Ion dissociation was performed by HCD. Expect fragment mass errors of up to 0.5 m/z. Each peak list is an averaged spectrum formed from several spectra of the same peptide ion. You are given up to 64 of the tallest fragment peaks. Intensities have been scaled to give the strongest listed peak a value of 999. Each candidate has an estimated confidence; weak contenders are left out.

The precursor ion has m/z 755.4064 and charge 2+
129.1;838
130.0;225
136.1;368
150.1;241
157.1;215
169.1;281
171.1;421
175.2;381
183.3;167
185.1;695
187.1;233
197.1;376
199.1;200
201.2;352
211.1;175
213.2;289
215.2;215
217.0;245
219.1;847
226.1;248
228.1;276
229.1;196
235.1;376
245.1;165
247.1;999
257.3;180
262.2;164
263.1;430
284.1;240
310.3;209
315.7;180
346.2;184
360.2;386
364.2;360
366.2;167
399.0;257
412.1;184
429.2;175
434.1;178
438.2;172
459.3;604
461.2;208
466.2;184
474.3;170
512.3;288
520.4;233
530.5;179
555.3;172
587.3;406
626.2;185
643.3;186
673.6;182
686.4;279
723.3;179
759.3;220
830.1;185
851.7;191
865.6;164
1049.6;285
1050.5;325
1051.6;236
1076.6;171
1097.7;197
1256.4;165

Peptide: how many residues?
13 residues long.

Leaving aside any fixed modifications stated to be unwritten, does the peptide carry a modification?
No, none.

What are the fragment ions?
m/z 150.1: y1 +M
m/z 263.1: y2 +L
m/z 459.3: y4 +PV
m/z 587.3: y5 +K
m/z 686.4: y6 +V
m/z 1049.6: y9 +SLY
m/z 247.1: b2 +DM
m/z 360.2: b3 +L
m/z 461.2: b4 +T
m/z 245.1: y2-H2O
m/z 643.3: b6-H2O
m/z 219.1: a2
m/z 136.1: immonium Y

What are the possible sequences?
DMLTSLYVKPVLM
Certainty: 99%

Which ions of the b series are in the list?
b2, b3 and b4.

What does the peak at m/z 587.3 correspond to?
That's y5 at m/z 587.3, in other words the last 5 residues (KPVLM), charge 1+.

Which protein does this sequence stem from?
(S)-beta-macrocarpene synthase (TPS11, Q1EG72), residues 536 to 548 (other genes whose proteins hold it: 1).